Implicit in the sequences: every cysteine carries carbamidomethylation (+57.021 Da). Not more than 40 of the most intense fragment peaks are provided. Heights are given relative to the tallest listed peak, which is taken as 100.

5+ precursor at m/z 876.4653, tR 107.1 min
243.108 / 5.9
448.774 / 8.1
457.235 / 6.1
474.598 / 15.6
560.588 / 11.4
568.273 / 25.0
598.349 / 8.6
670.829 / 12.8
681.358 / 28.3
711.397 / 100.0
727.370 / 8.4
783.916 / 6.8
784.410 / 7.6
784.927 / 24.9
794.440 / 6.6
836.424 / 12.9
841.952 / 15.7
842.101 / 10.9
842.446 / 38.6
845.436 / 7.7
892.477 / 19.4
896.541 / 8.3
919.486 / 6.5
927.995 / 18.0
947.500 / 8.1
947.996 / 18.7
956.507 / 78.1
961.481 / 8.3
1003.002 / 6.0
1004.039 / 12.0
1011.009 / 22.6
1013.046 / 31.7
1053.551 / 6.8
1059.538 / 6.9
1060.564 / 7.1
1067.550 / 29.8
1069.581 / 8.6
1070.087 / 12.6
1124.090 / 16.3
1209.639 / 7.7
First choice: QTINQLLAEMDGFK(ac)PNEGVIIIGATNFPEALDNALIRPGR 50% or (ac)-QTINQLLAEMDGFKPNEGVIIIGATNFPEALDNALIRPGR 40%
Protein's organism: Homo sapiens
Assigned peaks (first sequence):
243.108 / 5.9 "int. NQ"
448.774 / 8.1 "y8++"
457.235 / 6.1 "b4"
474.598 / 15.6 "y13+++"
560.588 / 11.4 "?"
568.273 / 25.0 "b5-NH3"
598.349 / 8.6 "y11++"
670.829 / 12.8 "?"
681.358 / 28.3 "b6-NH3"
711.397 / 100.0 "y13++"
727.370 / 8.4 "?"
783.916 / 6.8 "?"
784.410 / 7.6 "?"
784.927 / 24.9 "y14++"
794.440 / 6.6 "b7-NH3"
836.424 / 12.9 "?"
841.952 / 15.7 "y15++"
842.101 / 10.9 "?"
842.446 / 38.6 "?"
845.436 / 7.7 "?"
892.477 / 19.4 "y16++"
896.541 / 8.3 "y8"
919.486 / 6.5 "y17-NH3++"
927.995 / 18.0 "y17++"
947.500 / 8.1 "y18-H2O++"
947.996 / 18.7 "y18-NH3++"
956.507 / 78.1 "y18++"
961.481 / 8.3 "?"
1003.002 / 6.0 "?"
1004.039 / 12.0 "y19-H2O++"
1011.009 / 22.6 "?"
1013.046 / 31.7 "y19++"
1053.551 / 6.8 "?"
1059.538 / 6.9 "?"
1060.564 / 7.1 "?"
1067.550 / 29.8 "?"
1069.581 / 8.6 "y20++"
1070.087 / 12.6 "y20++ isotope"
1124.090 / 16.3 "?"
1209.639 / 7.7 "?"

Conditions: Sampled organism(s): Homo sapiens. The sample: strain: NB4; material: cells; medium: RPMI-1640; method: label-free nanoLC-MS/MS, Q Exactive, Top10 HCD. Digestion: trypsin. Tandem mass spectra were obtained by HCD.